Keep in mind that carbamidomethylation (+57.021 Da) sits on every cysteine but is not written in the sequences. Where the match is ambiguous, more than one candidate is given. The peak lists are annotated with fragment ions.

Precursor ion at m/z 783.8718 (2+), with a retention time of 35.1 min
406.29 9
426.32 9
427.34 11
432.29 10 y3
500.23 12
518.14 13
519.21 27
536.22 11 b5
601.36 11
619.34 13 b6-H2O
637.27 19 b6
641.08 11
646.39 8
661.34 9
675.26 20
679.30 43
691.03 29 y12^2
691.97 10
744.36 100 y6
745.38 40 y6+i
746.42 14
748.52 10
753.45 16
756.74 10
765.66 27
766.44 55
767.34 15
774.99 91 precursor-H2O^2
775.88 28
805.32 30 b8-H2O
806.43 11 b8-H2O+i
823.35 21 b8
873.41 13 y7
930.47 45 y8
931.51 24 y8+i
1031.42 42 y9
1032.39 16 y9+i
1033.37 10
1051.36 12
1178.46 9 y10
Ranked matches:
- SVTTFTGEPNTCPR (prob. 99%)
Molecular formula: C65H103N19O24S | Calculated mass: 1565.7144 Da | Mass error: +9.3 ppm | Explained intensity: 57% | Cleavages seen: 7 of 13 | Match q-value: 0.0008 | Measured neutral mass: 1565.729 Da | Specificity: one end was not made by the enzyme

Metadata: This sample is of Homo sapiens origin. Digestion was done with trypsin. Spectra were acquired by CID fragmentation; the instrument was LTQ Orbitrap Velos. MS2 resolution: low (0.5 m/z tolerance).